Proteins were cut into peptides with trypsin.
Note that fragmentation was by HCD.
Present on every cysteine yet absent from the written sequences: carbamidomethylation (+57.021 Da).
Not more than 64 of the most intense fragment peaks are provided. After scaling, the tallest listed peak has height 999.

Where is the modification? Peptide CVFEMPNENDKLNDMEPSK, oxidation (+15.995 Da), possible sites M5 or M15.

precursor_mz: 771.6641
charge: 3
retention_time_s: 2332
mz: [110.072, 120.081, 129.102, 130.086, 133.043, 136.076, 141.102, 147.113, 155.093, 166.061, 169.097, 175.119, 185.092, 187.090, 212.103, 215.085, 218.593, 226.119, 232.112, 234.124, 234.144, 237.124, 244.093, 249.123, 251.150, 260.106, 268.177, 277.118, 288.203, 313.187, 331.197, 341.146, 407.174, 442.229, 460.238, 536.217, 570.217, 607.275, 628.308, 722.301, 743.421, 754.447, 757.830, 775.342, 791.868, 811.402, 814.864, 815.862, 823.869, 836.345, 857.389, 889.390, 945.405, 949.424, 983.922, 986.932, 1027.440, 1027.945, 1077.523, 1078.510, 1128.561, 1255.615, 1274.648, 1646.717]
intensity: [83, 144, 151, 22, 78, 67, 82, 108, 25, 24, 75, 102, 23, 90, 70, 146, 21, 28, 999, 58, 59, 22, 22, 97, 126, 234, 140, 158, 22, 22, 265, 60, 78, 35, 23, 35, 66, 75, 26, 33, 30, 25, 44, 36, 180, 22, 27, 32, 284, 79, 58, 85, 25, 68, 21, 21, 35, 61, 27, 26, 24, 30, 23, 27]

M15 accounts for y5 at 607.275, y14^2 at 823.869 and y7 at 836.345, which M5 cannot do. The modified site is M15, giving CVFEMPNENDKLNDM(ox)EPSK.

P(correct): 0.99
Matched peaks: 232.112 = a2; 823.869 = y14^2; 331.197 = y3; 260.106 = b2; 791.868 = y14-CH4SO^2; 277.118 = int. FE; 129.102 = y1-H2O; 120.081 = Imm-F; 147.113 = y1; 249.123 = int. FE-CO; 889.390 = y15^2; 836.345 = y7; 407.174 = b3; 133.043 = a1; 607.275 = y5; 212.103 = int. PN; 949.424 = y8; 570.217 = int. PNEND; 1027.945 = y17^2+i; 341.146 = int. PNE; 234.144 = y2; 857.389 = y15-CH4SO^2; 775.342 = y13^2; 1027.440 = y17^2; 442.229 = y4-H2O; 536.217 = b4; 722.301 = y6; 814.864 = y14-H2O^2; 1646.717 = y14; 1077.523 = y9; 945.405 = y16-NH3^2; 185.092 = int. PS; 460.238 = y4; 130.086 = y1-NH3; 313.187 = y3-H2O; 244.093 = int. NE